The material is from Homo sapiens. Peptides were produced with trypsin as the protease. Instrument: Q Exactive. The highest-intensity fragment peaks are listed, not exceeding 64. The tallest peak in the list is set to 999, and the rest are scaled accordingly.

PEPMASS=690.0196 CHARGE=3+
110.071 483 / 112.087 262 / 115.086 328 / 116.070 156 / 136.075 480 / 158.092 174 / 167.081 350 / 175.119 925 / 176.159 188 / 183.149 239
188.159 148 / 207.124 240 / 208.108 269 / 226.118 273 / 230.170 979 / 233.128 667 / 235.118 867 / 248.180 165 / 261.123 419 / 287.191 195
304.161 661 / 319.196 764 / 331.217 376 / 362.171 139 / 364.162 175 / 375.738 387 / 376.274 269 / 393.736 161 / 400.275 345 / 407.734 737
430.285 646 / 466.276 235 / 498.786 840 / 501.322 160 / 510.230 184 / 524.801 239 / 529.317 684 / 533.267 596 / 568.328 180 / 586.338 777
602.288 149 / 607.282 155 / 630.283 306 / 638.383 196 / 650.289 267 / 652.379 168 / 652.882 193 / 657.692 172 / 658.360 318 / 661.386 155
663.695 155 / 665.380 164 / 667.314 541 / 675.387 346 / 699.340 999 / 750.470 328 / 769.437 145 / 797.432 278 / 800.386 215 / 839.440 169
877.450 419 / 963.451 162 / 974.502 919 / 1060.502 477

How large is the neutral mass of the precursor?
Multiplying (m/z − 1.00728) by 3 gives a neutral mass of 2067.037 Da.

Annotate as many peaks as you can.
175.119 -> y1 | 304.161 -> y2 | 667.314 -> y5 | 877.450 -> y7 | 974.502 -> y8 | 287.191 -> b1 | 400.275 -> b2 | 529.317 -> b3 | 658.360 -> b4 | 407.734 -> b5^2+ | 158.092 -> y1-NH3 | 650.289 -> y5-NH3 | 797.432 -> b5-NH3 | 498.786 -> b7-H3PO4^2+ | 652.379 -> b10-H3PO4^2+ | 769.437 -> b12-H3PO4^2+ | 501.322 -> a3 | 364.162 -> internal PHE | 110.071 -> immonium H | 112.087 -> immonium R-NH3 | 230.170 -> cleaved tag | 652.882 -> b10-H3PO4^2+ isotope

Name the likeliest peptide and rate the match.
#1 [TMT6plex]-GLEERLS[Phospho]PPLPHEER: 0.99